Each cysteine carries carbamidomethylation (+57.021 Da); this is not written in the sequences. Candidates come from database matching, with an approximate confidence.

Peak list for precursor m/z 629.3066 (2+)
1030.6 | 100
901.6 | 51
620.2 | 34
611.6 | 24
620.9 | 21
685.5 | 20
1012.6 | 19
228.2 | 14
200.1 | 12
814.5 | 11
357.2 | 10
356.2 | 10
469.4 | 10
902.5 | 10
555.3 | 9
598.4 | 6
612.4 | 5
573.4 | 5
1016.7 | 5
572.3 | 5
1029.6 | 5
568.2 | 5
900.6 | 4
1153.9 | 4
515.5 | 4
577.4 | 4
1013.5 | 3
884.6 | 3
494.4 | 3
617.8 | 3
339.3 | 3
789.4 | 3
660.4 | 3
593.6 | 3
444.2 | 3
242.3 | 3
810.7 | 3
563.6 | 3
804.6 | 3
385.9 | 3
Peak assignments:
* 1030.6 = y9
* 901.6 = y8
* 620.2 = precursor-H2O²⁺
* 685.5 = y6
* 1012.6 = y9-H2O
* 228.2 = b2
* 200.1 = a2
* 814.5 = y7
* 357.2 = b3
* 356.2 = y3
* 469.4 = y4
* 555.3 = b5-H2O
* 598.4 = y5
* 573.4 = b5
* 1016.7 = b9
* 572.3 = y10²⁺
* 789.4 = b7
* 660.4 = b6
* 242.3 = y2
Candidate: NIESESEINSK[Label:13C(6)15N(2)] (confident)
Modifications: a heavy SILAC label on K11; Elemental formula: C44[13C]6H84N12[15N]2O23; Error: +0.9 ppm; Intensity explained: 74%; Cleavages seen: 9 of 10; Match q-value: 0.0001; From protein: Uncharacterized protein SAV1226 (SAV1226, Q99UP2); Species: Staphylococcus aureus; Measured neutral mass: 1256.599 Da; Stretches of unproven order: S10-K11

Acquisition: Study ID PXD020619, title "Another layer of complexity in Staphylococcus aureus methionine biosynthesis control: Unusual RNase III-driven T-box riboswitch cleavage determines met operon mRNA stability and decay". In terms of species, the sample is from Staphylococcus aureus subsp. aureus str. Newman. enzyme=trypsin. Precursors were fragmented using CID. The fragment scans are low resolution (about ±0.5 m/z).